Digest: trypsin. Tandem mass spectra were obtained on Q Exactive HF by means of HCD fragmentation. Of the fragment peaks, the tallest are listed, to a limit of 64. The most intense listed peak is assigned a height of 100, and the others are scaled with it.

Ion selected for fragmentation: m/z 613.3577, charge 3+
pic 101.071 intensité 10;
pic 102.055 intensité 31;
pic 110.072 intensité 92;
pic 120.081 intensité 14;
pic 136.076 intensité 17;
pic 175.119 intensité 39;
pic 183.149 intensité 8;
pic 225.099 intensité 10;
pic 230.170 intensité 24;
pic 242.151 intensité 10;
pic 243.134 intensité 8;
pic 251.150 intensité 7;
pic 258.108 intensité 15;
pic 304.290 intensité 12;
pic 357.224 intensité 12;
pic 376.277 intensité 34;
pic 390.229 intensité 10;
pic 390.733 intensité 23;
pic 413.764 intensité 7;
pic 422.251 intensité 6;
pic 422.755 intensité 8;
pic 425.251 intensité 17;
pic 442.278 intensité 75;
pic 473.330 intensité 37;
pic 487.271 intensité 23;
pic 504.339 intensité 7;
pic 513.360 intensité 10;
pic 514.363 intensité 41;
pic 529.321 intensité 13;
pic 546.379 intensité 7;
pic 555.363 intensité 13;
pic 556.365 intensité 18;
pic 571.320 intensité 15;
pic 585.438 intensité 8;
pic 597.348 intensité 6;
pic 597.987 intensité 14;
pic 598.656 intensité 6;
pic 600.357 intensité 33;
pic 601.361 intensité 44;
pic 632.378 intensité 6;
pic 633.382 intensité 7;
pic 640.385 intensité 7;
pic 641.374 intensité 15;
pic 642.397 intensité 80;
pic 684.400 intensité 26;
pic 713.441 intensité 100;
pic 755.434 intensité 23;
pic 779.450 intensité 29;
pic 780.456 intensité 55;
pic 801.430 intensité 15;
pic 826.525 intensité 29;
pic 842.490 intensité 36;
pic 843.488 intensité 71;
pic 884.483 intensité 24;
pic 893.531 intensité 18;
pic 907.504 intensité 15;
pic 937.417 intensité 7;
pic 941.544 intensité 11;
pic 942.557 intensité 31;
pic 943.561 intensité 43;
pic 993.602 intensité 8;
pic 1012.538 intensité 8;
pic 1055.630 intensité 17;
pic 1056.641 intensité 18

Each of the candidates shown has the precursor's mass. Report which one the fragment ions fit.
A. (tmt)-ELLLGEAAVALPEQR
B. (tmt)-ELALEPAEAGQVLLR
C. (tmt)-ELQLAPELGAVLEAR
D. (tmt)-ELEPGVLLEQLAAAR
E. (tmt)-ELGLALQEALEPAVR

E, (tmt)-ELGLALQEALEPAVR. Matching b and y ions: 1 for A, 1 for B, 3 for C, 1 for D and 11 for E.

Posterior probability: 0.99
Explained peaks:
101.07 → immonium Q
102.06 → immonium E
175.12 → y1
230.17 → whole tag
242.15 → int GLA
425.25 → y4-NH3
442.28 → y4
529.32 → b3
571.32 → y5
642.40 → b4
684.40 → y6
713.44 → b5
755.43 → y7
826.53 → b6
884.48 → y8
1012.54 → y9